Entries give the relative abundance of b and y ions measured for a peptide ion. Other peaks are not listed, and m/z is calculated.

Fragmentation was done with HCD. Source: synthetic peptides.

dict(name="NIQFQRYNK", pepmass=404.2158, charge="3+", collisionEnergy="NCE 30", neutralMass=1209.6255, productMz=[428.227,147.113,708.379,855.447,492.257,228.134,261.156,354.693,580.320,290.664,424.219,548.799,983.506,356.193], rel=[100,59,51,49,37,20,20,20,20,10,10,10,4,2], label=["y6++","y1","y5","y6","y7++","b2","y2","y5++","y4","y4++","y3","y8++","y7","b3"])

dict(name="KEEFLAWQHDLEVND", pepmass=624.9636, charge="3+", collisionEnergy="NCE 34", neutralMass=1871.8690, productMz=[642.804,763.867,134.045,248.088,699.346,647.340,718.377,534.256,387.187,258.145,585.291,1032.515,813.402,904.456,347.156,452.732,870.423,1169.574,1284.601], rel=[100,69,65,63,39,24,19,17,12,11,10,10,8,8,5,1,1,1,1], label=["b10++","b12++","y1","y2","b11++","b5","b6","b4","b3","b2","b9++","b8","b13++","b7","y3","b7++","b14++","b9","b10"])

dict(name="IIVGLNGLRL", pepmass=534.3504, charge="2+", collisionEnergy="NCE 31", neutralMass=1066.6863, productMz=[841.525,227.175,742.457,572.352,685.436,421.266,954.609,458.309,383.265,326.244,288.203,343.221,477.808], rel=[100,55,51,18,8,7,7,6,4,3,2,2,2], label=["y8","b2","y7","y5","y6","y8++","y9","y4","b4","b3","y2","y6++","y9++"])

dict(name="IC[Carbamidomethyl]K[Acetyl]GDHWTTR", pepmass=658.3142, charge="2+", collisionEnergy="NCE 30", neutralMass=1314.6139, productMz=[601.772,872.401,1042.506,521.757,700.353,563.294,377.214,274.122,175.119,1202.537,444.228,753.335,815.379,276.167,616.276,939.414,436.704], rel=[100,49,46,31,30,17,16,15,10,10,8,8,7,5,5,5,2], label=["y9++","y7","y8","y8++","y5","y4","y3","b2","y1","y9","b3","b6","y6","y2","b5","b7","y7++"])

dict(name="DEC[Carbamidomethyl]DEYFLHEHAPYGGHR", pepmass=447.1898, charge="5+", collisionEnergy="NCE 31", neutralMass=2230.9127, productMz=[426.221,686.337,343.672,589.284,245.077,175.119,580.771,405.107,757.374,387.516,425.211,637.313,894.433,369.199,295.146,520.134,229.450,447.720,474.234,710.847,1023.476,312.178,379.191,649.177,156.593,213.614,185.103,528.588,792.379], rel=[100,85,82,79,36,29,24,22,16,13,12,12,12,11,9,8,7,7,7,7,7,6,6,5,4,4,3,3,2], label=["y4","y6","y6++","y5","b2","y1","y10++","b3","y7","y10+++","y11+++","y11++","y8","y3","y5++","b4","y6+++","y8++","y12+++","y12++","y9","y2","y7++","b5","y2++","y4++","y3++","y13+++","y13++"])

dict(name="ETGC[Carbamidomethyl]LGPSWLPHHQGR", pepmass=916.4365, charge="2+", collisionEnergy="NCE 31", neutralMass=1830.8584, productMz=[731.370,1271.639,1214.618,844.454,497.258,636.323,360.199,801.391,1384.723,232.140,607.812,634.317,1030.533,692.865,175.119], rel=[100,45,31,22,17,14,9,9,8,7,7,7,7,6,4], label=["y6","y11","y10","y7","y4","y11++","y3","y14++","y12","y2","y10++","y5","y8","y12++","y1"])

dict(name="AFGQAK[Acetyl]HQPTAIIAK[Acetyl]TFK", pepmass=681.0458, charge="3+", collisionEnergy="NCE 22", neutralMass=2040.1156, productMz=[912.012,749.456,590.299,646.841,819.472,636.372,554.780,862.540,933.577,219.113,698.901,566.342,783.954,703.383,910.453,455.730,565.334,1131.677,1034.625,883.502,431.773,1179.591,375.231,874.478,147.113,395.229,404.193,504.257,645.336,738.902,823.954,276.134,475.230,294.181,985.547,1292.675], rel=[100,49,47,39,36,34,31,30,29,17,15,14,14,12,11,10,10,9,8,7,6,6,5,5,4,4,4,4,4,4,4,3,3,2,2,1], label=["y16++","y6","b11++","b12++","y14++","y5","b10++","y7","y8","b2","y12++","y10++","y13++","b13++","b8","b8++","y4","y10","y9","y15++","y7++","b11","y6++","b16++","y1","y3","b4","b9++","b6","b14++","b15++","b3","b5","y2","y17++","b12"])

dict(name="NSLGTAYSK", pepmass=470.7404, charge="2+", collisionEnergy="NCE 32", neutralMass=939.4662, productMz=[626.314,739.398,202.082,234.145,397.208,468.245,315.166,569.293,826.430,147.113], rel=[100,38,31,25,22,15,13,12,9,8], label=["y6","y7","b2","y2","y3","y4","b3","y5","y8","y1"])

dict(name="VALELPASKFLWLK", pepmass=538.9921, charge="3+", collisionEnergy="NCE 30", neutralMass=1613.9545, productMz=[545.326,1089.646,601.868,171.113,722.932,758.450,666.390,921.556,992.593,1202.730,147.113,284.197,834.524,413.239,461.281,526.324,1331.772,417.765], rel=[100,74,50,35,30,24,15,14,10,7,5,5,5,4,3,3,3,1], label=["y9++","y9","y10++","b2","y12++","y13++","y11++","y7","y8","y10","y1","b3","y6","b4","y7++","b5","y11","y6++"])

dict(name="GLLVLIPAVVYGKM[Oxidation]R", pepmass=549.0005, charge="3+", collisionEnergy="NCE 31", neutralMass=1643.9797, productMz=[518.784,284.197,1036.561,575.326,631.868,171.113,670.334,681.402,383.265,769.403,507.271,434.739,470.258,737.944,868.471,939.508,496.349], rel=[100,24,18,17,15,11,7,7,5,5,4,3,2,2,2,2,1], label=["y9++","b3","y9","y10++","y11++","b2","y5","y12++","b4","y6","y4","y7++","y8++","y13++","y7","y8","b5"])